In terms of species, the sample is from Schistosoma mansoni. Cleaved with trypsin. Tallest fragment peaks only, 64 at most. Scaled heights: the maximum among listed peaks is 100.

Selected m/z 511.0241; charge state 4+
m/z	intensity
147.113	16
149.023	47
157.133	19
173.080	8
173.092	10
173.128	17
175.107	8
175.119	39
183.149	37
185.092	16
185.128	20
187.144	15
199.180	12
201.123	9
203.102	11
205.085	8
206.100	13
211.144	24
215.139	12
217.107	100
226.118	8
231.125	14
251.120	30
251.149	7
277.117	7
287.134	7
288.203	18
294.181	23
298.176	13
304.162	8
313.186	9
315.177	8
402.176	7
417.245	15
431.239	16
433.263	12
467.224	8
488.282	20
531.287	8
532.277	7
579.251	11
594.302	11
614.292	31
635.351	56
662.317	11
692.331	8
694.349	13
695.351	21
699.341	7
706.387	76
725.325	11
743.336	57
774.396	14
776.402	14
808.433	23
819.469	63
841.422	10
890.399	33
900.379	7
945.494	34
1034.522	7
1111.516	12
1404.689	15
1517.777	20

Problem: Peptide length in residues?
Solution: Residue count: 17.

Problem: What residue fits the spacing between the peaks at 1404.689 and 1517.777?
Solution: The observed gap, 113.088, agrees with the residue mass of leucine or isoleucine (L/I), 113.084.

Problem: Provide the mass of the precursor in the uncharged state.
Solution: By the relation M = (m/z − 1.00728) × 4, M is 2040.067 Da.

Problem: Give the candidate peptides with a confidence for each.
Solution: IAEPLLTDDKHLTYHFK (almost certain)

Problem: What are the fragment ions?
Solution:
  147.113 y1 +K
  294.181 y2 +F
  431.239 y3 +H
  594.302 y4 +Y
  695.351 y5 +T
  808.433 y6 +L
  945.494 y7 +H
  1404.689 y11
  1517.777 y12 +L
  185.128 b2 +IA
  157.133 a2

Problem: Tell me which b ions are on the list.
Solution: b2.